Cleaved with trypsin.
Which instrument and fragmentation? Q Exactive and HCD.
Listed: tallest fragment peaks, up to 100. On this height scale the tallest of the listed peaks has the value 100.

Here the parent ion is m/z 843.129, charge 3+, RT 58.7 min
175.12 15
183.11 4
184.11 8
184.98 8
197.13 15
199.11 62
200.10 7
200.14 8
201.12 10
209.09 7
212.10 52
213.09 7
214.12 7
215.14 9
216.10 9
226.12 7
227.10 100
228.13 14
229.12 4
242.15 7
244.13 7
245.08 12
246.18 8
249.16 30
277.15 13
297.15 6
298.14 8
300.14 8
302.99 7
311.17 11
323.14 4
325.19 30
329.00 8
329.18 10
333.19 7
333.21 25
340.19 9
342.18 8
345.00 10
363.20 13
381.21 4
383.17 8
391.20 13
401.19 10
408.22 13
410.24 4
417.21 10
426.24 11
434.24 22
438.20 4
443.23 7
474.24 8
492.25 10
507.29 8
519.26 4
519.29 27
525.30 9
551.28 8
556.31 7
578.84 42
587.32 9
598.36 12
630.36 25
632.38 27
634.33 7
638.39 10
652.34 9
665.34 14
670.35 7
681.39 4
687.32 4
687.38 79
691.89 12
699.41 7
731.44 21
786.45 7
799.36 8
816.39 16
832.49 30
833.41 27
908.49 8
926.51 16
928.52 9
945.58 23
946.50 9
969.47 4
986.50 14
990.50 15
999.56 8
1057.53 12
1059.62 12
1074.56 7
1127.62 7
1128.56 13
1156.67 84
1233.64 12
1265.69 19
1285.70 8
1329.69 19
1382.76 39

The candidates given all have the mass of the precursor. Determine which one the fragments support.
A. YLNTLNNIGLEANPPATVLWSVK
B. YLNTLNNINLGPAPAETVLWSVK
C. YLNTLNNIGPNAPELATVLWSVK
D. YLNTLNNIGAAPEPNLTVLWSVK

D - YLNTLNNIGAAPEPNLTVLWSVK.

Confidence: 99%
Ion assignments: int GAA = 200.10 | int IGA = 242.15 | y2 = 246.18 | a2 = 249.16 | b2 = 277.15 | int GAAP = 297.15 | int APE = 298.14 | int PNL = 325.19 | y3 = 333.21 | int LNN = 342.18 | a3 = 363.20 | b3 = 391.20 | int PNLT = 426.24 | int PEPN = 438.20 | int NTLN = 443.23 | b4-H2O = 474.24 | b4 = 492.25 | y4 = 519.29 | int PNLTV = 525.30 | int PEPNL = 551.28 | y10^2 = 578.84 | b5-H2O = 587.32 | y5 = 632.38 | int PNLTVL = 638.39 | y12^2 = 691.89 | y6 = 731.44 | b7-NH3 = 816.39 | y7 = 832.49 | b7 = 833.41 | y8 = 945.58 | b8 = 946.50 | b9-NH3 = 986.50 | b10-NH3 = 1057.53 | y9 = 1059.62 | b10 = 1074.56 | b11-NH3 = 1128.56 | y10 = 1156.67 | y11 = 1285.70 | y12 = 1382.76
Likely also present: AKELGVTPMATWVAGALGGVEPEIM(ox)GVGPVASTR/4 at m/z 842.69, with y1 = 175.12 | b2 = 200.14 | b3 = 329.18 | y4 = 434.24 | b6 = 598.36 | y6 = 630.36 | y7 = 687.38 | b7 = 699.41 | y8 = 786.45 | y10 = 990.50 | y13 = 1329.69